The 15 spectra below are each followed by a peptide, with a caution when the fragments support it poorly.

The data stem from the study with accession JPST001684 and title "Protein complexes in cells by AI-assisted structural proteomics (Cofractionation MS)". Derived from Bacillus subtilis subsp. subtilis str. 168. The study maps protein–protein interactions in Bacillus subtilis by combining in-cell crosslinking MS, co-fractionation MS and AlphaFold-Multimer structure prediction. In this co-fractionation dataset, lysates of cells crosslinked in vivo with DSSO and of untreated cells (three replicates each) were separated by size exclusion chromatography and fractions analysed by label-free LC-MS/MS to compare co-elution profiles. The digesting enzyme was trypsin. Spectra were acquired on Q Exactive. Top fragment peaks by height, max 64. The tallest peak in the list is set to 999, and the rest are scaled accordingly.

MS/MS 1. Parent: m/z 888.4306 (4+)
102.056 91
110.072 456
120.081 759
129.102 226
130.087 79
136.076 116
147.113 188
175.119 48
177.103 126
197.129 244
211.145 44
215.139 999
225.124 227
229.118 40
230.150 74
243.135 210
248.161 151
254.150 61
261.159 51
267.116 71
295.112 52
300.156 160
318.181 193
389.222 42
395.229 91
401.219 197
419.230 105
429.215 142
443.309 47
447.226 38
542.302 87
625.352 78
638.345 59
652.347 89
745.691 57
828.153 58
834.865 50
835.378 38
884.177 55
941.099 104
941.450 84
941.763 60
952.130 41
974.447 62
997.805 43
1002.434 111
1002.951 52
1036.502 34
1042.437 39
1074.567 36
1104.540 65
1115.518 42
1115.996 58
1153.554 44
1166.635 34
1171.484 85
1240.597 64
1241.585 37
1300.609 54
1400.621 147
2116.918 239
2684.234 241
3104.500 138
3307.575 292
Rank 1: ELGFLAVHGFLHLLGYDHMTKEEEEEMFTK
Est. probability: 99%
Neutral mass: 3549.693 Da
Peak identities: a1 (102.056), imm H (110.072), imm F (120.081), y1-H2O (129.102), y1-NH3 (130.087), imm Y (136.076), y1 (147.113), a2 (215.139), b2-H2O (225.124), y2-H2O (230.150), b2 (243.135), y2 (248.161), int(FL) (261.159), b3 (300.156), int(LGF) (318.181), int(GFLA) (389.222), y3 (395.229), a4 (419.230), b4-H2O (429.215), b4 (447.226), b5-H2O (542.302), b12-H2O++ (652.347), y13++ (834.865), prec-NH3++++ (884.177), y23+++ (941.099), y25+++ (997.805), y16++ (1002.434), y8 (1042.437), y18++ (1115.518), b11-H2O (1166.635), y9 (1171.484), y11 (1400.621), y17 (2116.918), y22 (2684.234), y26 (3104.500)

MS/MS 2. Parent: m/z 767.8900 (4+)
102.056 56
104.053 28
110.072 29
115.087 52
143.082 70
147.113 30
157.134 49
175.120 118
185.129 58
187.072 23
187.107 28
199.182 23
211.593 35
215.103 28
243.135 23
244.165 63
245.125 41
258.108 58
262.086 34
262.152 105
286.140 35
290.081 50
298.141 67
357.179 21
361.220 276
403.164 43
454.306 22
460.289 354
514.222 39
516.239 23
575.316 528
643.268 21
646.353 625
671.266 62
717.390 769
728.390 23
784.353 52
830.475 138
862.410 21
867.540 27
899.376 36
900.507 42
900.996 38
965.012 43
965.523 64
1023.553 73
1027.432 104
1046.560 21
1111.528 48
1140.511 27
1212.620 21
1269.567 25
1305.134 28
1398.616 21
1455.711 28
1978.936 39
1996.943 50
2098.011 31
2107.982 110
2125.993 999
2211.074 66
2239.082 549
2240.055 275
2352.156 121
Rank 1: DC[+71.0371]LMHIDQLEELVRETELLAADVVSR
Est. probability: 90%
Neutral mass: 3067.531 Da
Peak identities: imm E (102.056), imm M (104.053), imm H (110.072), int(AA-CO) (115.087), int(AA) (143.082), int(LA-CO) (157.134), y1 (175.120), int(LA) (185.129), int(AD) (187.072), int(VS) (187.107), int(DV) (215.103), int(LE) (243.135), y2-NH3 (245.125), int(AAD) (258.108), a2 (262.086), y2 (262.152), int(ADV) (286.140), b2 (290.081), int(IDQ) (357.179), y3 (361.220), b3 (403.164), y4 (460.289), b8++ (514.222), int(RETE) (516.239), y5 (575.316), a5 (643.268), y6 (646.353), b5 (671.266), y7 (717.390), b6 (784.353), y8 (830.475), b7 (899.376), y16++ (900.507), y17++ (965.012), b8 (1027.432), b18-NH3++ (1111.528), b9 (1140.511), b10 (1269.567), b22++ (1305.134), b11 (1398.616), b16-H2O (1978.936), b16 (1996.943), a17 (2098.011), b17-H2O (2107.982), b17 (2125.993), a18 (2211.074), b18 (2239.082), b19 (2352.156)

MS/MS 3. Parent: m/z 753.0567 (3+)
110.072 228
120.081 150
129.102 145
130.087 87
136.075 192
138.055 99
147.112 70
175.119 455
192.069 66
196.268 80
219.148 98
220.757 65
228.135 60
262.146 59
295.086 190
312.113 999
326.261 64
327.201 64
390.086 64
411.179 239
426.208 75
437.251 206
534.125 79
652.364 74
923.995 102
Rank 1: C[+71.0371]HVNLIPVNYVPERDYVR
Est. probability: 60%
Neutral mass: 2256.148 Da
Peak identities: imm H (110.072), imm Y (136.075), y1 (175.119), int(NL) (228.135), b2 (312.113), int(VNL) (327.201), b3 (411.179), y3 (437.251), y15++ (923.995)

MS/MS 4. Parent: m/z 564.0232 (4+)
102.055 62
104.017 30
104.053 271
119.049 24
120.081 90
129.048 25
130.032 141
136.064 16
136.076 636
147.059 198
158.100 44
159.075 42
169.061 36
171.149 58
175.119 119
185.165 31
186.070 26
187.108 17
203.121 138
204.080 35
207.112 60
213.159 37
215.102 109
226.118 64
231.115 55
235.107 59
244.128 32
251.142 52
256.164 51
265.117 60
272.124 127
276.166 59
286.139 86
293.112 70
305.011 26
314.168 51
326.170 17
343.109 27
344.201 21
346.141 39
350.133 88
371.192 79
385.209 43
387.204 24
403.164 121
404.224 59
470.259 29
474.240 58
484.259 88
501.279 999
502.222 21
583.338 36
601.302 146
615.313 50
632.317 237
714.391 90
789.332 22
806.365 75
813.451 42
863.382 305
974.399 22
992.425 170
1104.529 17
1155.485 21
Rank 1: MVDGVVLVVDAYEGC[+71.0371]MPQTR
Est. probability: 90%
Neutral mass: 2252.064 Da
Peak identities: imm E (102.055), imm M (104.053), imm Y (136.076), y1 (175.119), int(VL-CO) (185.165), int(VD-CO) (187.108), a2 (203.121), int(AY-CO) (207.112), int(VL) (213.159), int(VD) (215.102), int(PQ) (226.118), b2 (231.115), int(AY) (235.107), y4++ (251.142), int(GVV) (256.164), int(YE-CO) (265.117), int(VDG) (272.124), y2 (276.166), int(VDA) (286.139), int(YE) (293.112), int(VVD) (314.168), b3 (346.141), int(DAY) (350.133), int(VDGV) (371.192), int(VVDA) (385.209), b4 (403.164), y3 (404.224), y4 (501.279), b6 (601.302), y5 (632.317), b7 (714.391), y6-NH3 (789.332), y6 (806.365), b8 (813.451), y7 (863.382), y8 (992.425), y9 (1155.485)

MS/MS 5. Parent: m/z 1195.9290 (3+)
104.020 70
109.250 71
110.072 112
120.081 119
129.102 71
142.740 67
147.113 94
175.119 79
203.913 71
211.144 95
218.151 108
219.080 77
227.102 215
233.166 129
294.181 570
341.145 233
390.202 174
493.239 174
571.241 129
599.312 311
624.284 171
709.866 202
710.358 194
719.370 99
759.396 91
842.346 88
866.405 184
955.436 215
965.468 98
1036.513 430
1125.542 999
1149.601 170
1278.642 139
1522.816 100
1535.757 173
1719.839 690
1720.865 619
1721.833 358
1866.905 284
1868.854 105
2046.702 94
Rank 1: TGGNFNNHIGLPLTVLAM(ox)PENTEIAVLEMGMSAK
Est. probability: 90%
Neutral mass: 3584.765 Da
Peak identities: imm H (110.072), imm F (120.081), y1-H2O (129.102), y1 (147.113), int(LP) (211.144), y2 (218.151), int(AM(ox)) (219.080), int(PE) (227.102), int(PEN) (341.145), y5 (493.239), y6 (624.284), b14-H2O++ (709.866), b14-NH3++ (710.358), b15-H2O++ (759.396), b8 (842.346), y8 (866.405), b9 (955.436), y9 (965.468), y10 (1036.513), b11 (1125.542), y11 (1149.601), y12 (1278.642), y16 (1719.839)

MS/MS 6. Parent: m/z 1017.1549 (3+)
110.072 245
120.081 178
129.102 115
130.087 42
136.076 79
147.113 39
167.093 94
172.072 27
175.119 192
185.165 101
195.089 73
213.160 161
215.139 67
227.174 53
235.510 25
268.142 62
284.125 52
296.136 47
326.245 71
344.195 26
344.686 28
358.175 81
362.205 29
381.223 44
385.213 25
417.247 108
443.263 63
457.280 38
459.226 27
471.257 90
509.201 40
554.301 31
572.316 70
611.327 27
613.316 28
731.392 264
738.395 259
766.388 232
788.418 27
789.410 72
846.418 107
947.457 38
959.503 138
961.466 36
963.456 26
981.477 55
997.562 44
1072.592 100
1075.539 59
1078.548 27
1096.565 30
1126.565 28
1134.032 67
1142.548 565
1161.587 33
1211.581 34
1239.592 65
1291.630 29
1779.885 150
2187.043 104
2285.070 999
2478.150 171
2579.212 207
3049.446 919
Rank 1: (pyro)-QVFLTGHPEYDTNTLLQEYERDLER
Est. probability: 90%
Neutral mass: 3048.443 Da
Peak identities: imm H (110.072), imm F (120.081), imm Y (136.076), y1 (175.119), int(TGH) (296.136), int(FLT-H2O) (344.195), y5++ (344.686), b3 (358.175), int(FLT) (362.205), y3 (417.247), a4 (443.263), b4 (471.257), b5-H2O (554.301), b5 (572.316), b6-H2O (611.327), a7 (738.395), b7 (766.388), b8-NH3 (846.418), y7-NH3 (963.456), y18-NH3++ (1134.032), y18++ (1142.548), y20++ (1239.592), y14 (1779.885), y17 (2187.043), y20 (2478.150), y21 (2579.212), prec (3049.446)

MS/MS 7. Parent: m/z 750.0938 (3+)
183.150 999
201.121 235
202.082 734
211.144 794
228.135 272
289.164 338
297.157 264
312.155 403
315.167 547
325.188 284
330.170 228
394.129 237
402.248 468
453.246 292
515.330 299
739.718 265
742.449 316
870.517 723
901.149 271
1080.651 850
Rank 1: NSIESLLPLNSPIQNILINR
Est. probability: 90%
Neutral mass: 2247.260 Da
Peak identities: int(LP-CO) (183.150), b2 (202.082), int(LP) (211.144), int(LN) (228.135), y2 (289.164), b3-H2O (297.157), b3 (315.167), int(PLN) (325.188), y3 (402.248), int(PIQN) (453.246), y4 (515.330), y6 (742.449), y7 (870.517), y9 (1080.651)

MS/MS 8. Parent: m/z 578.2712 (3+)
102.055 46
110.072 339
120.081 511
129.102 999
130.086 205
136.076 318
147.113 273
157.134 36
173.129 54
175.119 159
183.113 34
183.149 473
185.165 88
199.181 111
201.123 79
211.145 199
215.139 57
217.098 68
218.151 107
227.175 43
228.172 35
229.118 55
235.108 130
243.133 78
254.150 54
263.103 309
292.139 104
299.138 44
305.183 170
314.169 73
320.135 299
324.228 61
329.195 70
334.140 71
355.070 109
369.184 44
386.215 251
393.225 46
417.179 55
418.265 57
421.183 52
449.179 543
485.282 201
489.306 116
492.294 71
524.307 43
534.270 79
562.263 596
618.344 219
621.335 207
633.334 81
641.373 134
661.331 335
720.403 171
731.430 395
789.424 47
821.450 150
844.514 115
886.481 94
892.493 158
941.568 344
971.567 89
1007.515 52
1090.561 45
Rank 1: YYQMDDYLGVVGPGR
Est. probability: 90%
Neutral mass: 1731.792 Da
Peak identities: imm Y (136.076), y1 (175.119), a2 (299.138), y3 (329.195), y4-NH3 (369.184), y4 (386.215), y5 (485.282), y7 (641.373)

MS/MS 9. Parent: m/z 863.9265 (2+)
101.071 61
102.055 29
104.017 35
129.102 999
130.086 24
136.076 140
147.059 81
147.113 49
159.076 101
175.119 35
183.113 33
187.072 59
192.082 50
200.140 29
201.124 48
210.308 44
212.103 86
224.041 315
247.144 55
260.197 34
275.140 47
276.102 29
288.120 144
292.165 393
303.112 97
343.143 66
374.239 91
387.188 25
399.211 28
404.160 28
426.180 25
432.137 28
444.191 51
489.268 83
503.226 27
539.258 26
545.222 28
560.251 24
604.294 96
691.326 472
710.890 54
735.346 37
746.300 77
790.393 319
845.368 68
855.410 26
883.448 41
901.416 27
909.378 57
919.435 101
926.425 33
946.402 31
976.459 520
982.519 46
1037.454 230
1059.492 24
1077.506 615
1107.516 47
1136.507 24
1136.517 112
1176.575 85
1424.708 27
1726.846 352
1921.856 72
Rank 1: C[+71.0371]QSNQIVSHFLSHR
Est. probability: 90%
Neutral mass: 1725.838 Da
Peak identities: imm Q (101.071), a1 (147.059), y1 (175.119), b2 (303.112), y3 (399.211), prec-NH3++ (855.410), y7 (883.448), y8 (982.519), prec (1726.846)

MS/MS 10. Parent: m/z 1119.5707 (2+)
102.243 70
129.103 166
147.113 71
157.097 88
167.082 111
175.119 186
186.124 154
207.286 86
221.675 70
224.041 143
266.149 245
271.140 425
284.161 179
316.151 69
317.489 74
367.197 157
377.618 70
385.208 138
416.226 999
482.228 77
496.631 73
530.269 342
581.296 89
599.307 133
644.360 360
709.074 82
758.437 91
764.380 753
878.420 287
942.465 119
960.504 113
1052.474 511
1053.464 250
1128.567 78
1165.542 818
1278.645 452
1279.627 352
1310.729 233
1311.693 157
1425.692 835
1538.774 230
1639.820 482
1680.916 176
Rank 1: LSDPSVTLFILC[+71.0371]NPHNPSGR
Est. probability: 90%
Neutral mass: 2237.127 Da
Peak identities: y1 (175.119), int(PSV-H2O) (266.149), int(PSV) (284.161), b3 (316.151), int(PSVT) (385.208), y4 (416.226), b5-H2O (482.228), y5 (530.269), b6-H2O (581.296), b6 (599.307), y7 (764.380), y8 (878.420), b9 (960.504), y9 (1052.474), y10 (1165.542), y11 (1278.645), y12 (1425.692), y13 (1538.774), y14 (1639.820)

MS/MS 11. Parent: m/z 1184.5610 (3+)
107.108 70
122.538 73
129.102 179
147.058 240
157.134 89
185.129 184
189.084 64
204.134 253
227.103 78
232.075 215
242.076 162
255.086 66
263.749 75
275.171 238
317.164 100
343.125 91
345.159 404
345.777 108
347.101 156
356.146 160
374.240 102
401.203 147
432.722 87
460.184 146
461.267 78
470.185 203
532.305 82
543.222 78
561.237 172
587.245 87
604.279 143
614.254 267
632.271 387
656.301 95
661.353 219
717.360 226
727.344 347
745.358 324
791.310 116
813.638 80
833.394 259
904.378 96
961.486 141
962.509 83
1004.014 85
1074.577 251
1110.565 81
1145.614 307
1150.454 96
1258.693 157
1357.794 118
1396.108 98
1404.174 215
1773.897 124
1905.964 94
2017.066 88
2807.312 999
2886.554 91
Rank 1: LATDC[+71.0371]GIPEENC[+71.0371]FIMDNGEVLALKGDEASVAGK
Est. probability: 90%
Neutral mass: 3550.661 Da
Peak identities: y1-H2O (129.102), a2 (157.134), b2 (185.129), y2 (204.134), int(PE) (227.103), int(C[+71.0371]G) (232.075), y3 (275.171), int(C[+71.0371]GI) (345.159), int(DC[+71.0371]G) (347.101), int(PEE) (356.146), y4 (374.240), b4 (401.203), int(DC[+71.0371]GI) (460.184), y5 (461.267), int(PEEN) (470.185), y6 (532.305), a6 (604.279), b6-H2O (614.254), b6 (632.271), y7 (661.353), a7 (717.360), b7-H2O (727.344), b7 (745.358), y9 (833.394), y10 (961.486), y11 (1074.577), y12 (1145.614), y13 (1258.693), y14 (1357.794), y26++ (1404.174), y20 (2017.066), y26 (2807.312)

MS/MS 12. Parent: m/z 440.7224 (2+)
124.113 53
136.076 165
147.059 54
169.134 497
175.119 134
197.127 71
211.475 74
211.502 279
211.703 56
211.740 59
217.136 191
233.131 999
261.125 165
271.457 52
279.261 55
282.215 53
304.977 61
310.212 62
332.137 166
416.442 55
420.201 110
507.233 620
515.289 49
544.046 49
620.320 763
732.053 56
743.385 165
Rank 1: M[+15.9949]ILSAC[+71.0371]R
Est. probability: 90%
Neutral mass: 879.430 Da
Peak identities: y1 (175.119), b2-CH4SO (197.127), a2 (233.131), b2 (261.125), b3-CH4SO (310.212), y2-NH3 (332.137), y3 (420.201), y4 (507.233), y5 (620.320)

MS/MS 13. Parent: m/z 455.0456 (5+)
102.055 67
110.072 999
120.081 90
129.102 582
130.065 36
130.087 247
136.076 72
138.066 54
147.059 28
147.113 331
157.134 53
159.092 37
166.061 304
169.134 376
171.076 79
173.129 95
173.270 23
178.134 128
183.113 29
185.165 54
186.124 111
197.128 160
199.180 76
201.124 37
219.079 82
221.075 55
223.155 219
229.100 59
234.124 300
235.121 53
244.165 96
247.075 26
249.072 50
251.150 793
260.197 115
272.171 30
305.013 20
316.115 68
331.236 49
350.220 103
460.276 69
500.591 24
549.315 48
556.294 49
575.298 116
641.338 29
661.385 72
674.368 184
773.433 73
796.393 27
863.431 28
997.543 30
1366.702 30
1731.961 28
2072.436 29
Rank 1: VLHPVC[+71.0371]GKPMVEHVVDEALK
Est. probability: 90%
Neutral mass: 2270.192 Da
Peak identities: imm E (102.055), imm H (110.072), y1-H2O (129.102), y1-NH3 (130.087), y1 (147.113), a2 (185.165), y2 (260.197), int(DEA) (316.115), y3 (331.236), b3 (350.220), y4 (460.276), int(PVC[+71.0371]GK) (556.294), y5 (575.298), y17+++ (641.338), y6 (674.368), y7 (773.433), y15++ (863.431), y12 (1366.702)

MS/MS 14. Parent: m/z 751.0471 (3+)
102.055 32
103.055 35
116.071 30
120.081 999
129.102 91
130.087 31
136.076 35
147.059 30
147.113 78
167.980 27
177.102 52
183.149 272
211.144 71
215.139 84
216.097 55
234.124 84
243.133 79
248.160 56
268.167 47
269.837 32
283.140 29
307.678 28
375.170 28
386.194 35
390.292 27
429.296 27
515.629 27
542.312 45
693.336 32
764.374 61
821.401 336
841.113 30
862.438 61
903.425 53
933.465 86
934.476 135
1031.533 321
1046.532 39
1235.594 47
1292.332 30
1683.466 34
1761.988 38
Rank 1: GTGVDVC[+71.0371]TVIGFPLGANTTETK
Est. probability: 90%
Neutral mass: 2250.119 Da
Peak identities: imm E (102.055), y2-NH3++ (116.071), imm F (120.081), y1-H2O (129.102), y1-NH3 (130.087), y1 (147.113), int(PL-CO) (183.149), int(PL) (211.144), b3 (216.097), y2 (248.160), int(PLG) (268.167), int(VC[+71.0371]T) (375.170), y6 (693.336), y7 (764.374), y8 (821.401), b9 (903.425), y9 (934.476), y10 (1031.533)

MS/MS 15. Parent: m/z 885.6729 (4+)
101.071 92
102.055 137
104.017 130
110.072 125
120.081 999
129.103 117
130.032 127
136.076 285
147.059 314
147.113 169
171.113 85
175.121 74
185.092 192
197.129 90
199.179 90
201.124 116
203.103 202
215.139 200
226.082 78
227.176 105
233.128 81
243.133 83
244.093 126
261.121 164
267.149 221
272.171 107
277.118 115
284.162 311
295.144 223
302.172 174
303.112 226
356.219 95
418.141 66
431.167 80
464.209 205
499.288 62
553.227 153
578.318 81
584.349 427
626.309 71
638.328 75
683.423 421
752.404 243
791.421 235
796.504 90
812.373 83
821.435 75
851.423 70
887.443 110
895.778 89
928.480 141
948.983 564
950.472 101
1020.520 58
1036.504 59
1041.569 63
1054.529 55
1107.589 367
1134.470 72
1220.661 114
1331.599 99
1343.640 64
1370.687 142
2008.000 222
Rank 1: TTVYIC[+71.0371]ENFAC[+71.0371]QQPTTNIEEAIHTLISSRD
Est. probability: 90%
Neutral mass: 3538.662 Da
Peak identities: imm Q (101.071), imm E (102.055), imm H (110.072), imm F (120.081), imm Y (136.076), b2-H2O (185.092), b2 (203.103), b3-H2O (284.162), b3 (302.172), int(C[+71.0371]EN) (418.141), int(C[+71.0371]QQ) (431.167), y4 (464.209), b5 (578.318), y7 (791.421), y8 (928.480), y17++ (948.983), y9 (1041.569), y12 (1370.687), y18-NH3 (2008.000)